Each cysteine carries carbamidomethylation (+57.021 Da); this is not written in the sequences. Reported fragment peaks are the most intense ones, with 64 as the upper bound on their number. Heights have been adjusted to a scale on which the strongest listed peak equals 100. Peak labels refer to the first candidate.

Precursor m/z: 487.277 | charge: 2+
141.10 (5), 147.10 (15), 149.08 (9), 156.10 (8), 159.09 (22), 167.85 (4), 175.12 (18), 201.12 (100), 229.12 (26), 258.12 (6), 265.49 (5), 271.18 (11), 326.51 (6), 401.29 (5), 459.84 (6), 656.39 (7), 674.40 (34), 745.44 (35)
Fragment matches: 175.12: y1 +R, 401.29: y3 +LL, 674.40: y5 +WS, 745.44: y6 +A, 229.12: b2 +DL, 271.18: y2-NH3, 656.39: y5-H2O, 201.12: a2, 258.12: int AW, 159.09: immonium W
Best hit: DLAWSLLR (prob. 0.98)
Mods: none
Calculated monoisotopic mass: 972.5393 Da
Explained intensity: 82%
Cleavages seen: 4 of 7
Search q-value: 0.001
Source protein: Vacuolar proton pump subunit B (MMYC01_200754, A0A175WI88)
Measured neutral mass: 972.539 Da
Residues the ladder does not order: D1-L2, W4-S5

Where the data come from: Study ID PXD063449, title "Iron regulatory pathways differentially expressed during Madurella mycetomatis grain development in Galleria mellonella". Taxonomy: Madurella mycetomatis. Sample conditions: strain: MM55; material: mycelia; treatment: iron limitation; time: 7 days; medium: iron-deplete yeast nitrogen base with glucose and glutamine, pH 6.5; extract: SDS lysate, FASP tryptic digest. Digestion protease: trypsin. Instrument used: Q Exactive. Fragmentation used: HCD.